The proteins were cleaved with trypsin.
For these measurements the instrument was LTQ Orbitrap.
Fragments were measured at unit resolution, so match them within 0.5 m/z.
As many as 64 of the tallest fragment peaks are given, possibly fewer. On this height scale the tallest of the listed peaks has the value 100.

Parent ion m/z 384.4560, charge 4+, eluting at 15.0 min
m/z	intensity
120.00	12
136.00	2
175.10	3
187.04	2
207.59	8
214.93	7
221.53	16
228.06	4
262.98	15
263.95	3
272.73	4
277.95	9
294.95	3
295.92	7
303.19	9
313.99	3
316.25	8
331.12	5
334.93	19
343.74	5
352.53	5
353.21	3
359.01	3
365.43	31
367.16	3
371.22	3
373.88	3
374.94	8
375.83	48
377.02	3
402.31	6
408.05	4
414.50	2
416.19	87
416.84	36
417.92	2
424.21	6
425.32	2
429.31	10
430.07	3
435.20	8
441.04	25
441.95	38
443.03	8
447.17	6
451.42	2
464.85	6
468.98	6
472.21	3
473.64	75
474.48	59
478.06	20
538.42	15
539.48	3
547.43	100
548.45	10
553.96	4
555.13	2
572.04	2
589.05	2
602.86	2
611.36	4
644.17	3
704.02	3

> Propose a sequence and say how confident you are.
LTVQFDYLHDKR
Est. probability: 0.99
Alternative assignments: -

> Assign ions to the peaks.
547.43  y8++
416.19  y6++
473.64  y7++
365.43  y8+++
441.04  y10+++
334.93  y5++
538.42  y8-H2O++ or y4-NH3
120.00  Imm-F
303.19  y2
424.21  b4-H2O
611.36  y9++
175.10  y1
425.32  b4-H2O 13C

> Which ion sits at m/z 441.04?
You are looking at y10+++ at m/z 441.04, which corresponds to the last 10 residues (VQFDYLHDKR), charge 3+.

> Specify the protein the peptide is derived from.
Metal-pseudopaline receptor CntO (cntO, A0ABN9HYU9, Ralstonia pickettii), residues 241 to 252; the same sequence is also encoded elsewhere (other genes: 3).